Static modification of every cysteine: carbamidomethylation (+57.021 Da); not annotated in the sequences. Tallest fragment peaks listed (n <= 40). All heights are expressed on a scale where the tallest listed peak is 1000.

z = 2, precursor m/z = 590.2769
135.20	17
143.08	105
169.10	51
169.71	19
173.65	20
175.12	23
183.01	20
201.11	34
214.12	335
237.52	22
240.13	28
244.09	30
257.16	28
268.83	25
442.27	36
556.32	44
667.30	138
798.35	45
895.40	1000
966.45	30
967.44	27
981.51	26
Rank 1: AAAAPMYAEER (confidence 99%)
Chemical formula: C50H78N14O17S; Monoisotopic mass: 1178.5390 Da; Mass error: +0.2 ppm; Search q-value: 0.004; Organism: Trichoplusia ni; Peptide ends: one end was not made by the enzyme; Residues the ladder does not order: Y7-E10
Identified fragments: 895.40: y7; 214.12: b3; 667.30: y5; 143.08: b2; 169.10: AP internal; 798.35: y6; 240.13: AAP internal; 175.12: y1

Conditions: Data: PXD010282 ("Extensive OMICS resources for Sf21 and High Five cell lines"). The study covers Spodoptera frugiperda and Trichoplusia ni. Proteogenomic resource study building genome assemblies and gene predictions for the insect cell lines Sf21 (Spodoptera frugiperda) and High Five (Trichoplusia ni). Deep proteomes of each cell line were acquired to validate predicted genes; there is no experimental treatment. Proteolysis was carried out with trypsin. Peaks come from MaxQuant's processed lists, in which most multiply charged fragments are given as 1+.